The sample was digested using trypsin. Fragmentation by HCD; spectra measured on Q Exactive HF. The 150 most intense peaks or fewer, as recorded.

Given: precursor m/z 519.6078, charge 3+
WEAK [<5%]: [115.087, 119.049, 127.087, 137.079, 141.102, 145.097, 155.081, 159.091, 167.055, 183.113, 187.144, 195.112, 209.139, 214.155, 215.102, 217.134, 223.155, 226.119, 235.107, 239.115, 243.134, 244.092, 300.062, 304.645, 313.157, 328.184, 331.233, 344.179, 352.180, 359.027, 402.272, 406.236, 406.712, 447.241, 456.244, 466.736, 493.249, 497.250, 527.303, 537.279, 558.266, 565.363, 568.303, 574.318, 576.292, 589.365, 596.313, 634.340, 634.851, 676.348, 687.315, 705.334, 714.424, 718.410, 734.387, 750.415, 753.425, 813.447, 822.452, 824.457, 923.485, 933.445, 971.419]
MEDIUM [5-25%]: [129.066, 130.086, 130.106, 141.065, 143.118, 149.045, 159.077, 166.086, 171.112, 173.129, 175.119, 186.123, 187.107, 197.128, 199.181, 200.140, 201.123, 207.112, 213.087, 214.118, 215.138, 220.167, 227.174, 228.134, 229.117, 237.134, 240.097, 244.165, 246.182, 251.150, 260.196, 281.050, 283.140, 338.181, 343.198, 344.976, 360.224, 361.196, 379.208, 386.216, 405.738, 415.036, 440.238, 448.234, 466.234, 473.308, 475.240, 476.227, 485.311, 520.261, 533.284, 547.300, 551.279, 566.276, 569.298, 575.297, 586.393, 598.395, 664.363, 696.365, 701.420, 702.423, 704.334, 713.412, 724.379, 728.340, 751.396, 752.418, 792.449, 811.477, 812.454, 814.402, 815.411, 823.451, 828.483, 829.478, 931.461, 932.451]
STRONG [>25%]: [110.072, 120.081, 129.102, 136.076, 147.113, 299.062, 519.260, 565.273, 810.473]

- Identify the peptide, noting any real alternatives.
  HLQE(cam)YQDLLNVK - 0.90

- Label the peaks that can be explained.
  - y1, 147.11
- y2, 246.18
- y3, 360.22
- y4, 473.31
- y5, 586.39
- y6, 701.42
- b2, 251.15
- b3, 379.21
- b4, 565.27
- b4(2+), 283.14
- b5, 728.34
- b7, 971.42
- y1-18, 129.10
- y1-17, 130.09
- y3-17, 343.20
- y7-17, 812.45
- b3-18, 361.20
- a2, 223.16
- a4, 537.28
- int DLLN, 456.24
- imm(H), 110.07
- imm(Y), 136.08
- y1-18 iso1, 130.11
- imm(Y) iso1, 137.08
- b4 iso1, 566.28
- y6 iso1, 702.42

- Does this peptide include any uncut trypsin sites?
  Missed sites: 0.

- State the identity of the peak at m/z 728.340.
  The signal at m/z 728.340 corresponds to b5, namely the first 5 residues (HLQEY), charge 1+.

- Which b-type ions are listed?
  b2, b3, b4, b5 and b7.

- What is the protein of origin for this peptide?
  Glial fibrillary acidic protein (GFAP, P14136), residues 345 to 356.